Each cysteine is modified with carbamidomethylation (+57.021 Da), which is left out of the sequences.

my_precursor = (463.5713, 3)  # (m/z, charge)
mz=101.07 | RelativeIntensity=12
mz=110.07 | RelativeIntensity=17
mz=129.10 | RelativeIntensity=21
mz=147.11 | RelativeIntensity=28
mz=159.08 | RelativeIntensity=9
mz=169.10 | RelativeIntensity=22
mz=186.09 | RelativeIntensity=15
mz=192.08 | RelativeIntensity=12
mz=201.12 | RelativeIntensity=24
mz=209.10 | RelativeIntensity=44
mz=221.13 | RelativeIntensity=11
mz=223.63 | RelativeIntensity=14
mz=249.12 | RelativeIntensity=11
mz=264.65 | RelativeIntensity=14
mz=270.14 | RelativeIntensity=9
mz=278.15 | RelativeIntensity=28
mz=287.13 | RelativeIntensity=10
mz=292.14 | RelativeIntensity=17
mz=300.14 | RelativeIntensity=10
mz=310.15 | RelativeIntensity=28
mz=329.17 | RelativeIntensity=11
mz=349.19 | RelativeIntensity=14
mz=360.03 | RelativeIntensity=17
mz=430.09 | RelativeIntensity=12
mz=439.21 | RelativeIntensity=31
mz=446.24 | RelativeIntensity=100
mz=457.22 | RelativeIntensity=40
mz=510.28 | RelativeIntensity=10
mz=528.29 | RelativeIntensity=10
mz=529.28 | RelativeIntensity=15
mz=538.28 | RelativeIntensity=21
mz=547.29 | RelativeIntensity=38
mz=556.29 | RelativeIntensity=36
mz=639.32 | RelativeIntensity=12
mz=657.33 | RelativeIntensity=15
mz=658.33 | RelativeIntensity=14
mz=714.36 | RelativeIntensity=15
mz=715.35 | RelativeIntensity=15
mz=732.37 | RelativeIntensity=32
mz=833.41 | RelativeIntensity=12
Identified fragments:
ion	m/z
y1	147.11
y2	278.15
y3	349.19
y4	446.24
y4(2+)	223.63
y5	547.29
y7	732.37
y8	833.41
b2	209.10
b3	310.15
b4	457.22
b5	556.29
b6	657.33
b6(2+)	329.17
y1-H2O	129.10
y5-H2O	529.28
y6-NH3	658.33
y7-NH3	715.35
b3-H2O	292.14
b4-H2O	439.21
b5-H2O	538.28
b6-H2O	639.32
a5	528.29
int. TG	159.08
int. PA	169.10
int. GQ	186.09
int. VT	201.12
int. TF-CO	221.13
int. TF	249.12
int. TPA	270.14
int. TGQ	287.13
int. PAM	300.14
imm(Q)	101.07
imm(H)	110.07
Top hit: AHTFVTGQTPAMK (almost certain, 99%)
Modified residues: none
Chemical formula: C61H97N17O18S
Theoretical neutral mass: 1387.6918 Da
Bonds covered: 10 of 12
From protein: Dehydrogenase (BATR1942_18190, A0ABM5M369)
Residues: 337-349
Residues whose order the peaks leave open: A1-H2, G7-Q8

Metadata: The sample analysed here came from Bacillus atrophaeus ATCC 9372. Sample conditions: strain: ATCC 9372; material: spores; extract: SDS-PAGE single band, trypsin digest. Cleaved with trypsin. The experiment used Q Exactive HF as its mass spectrometer.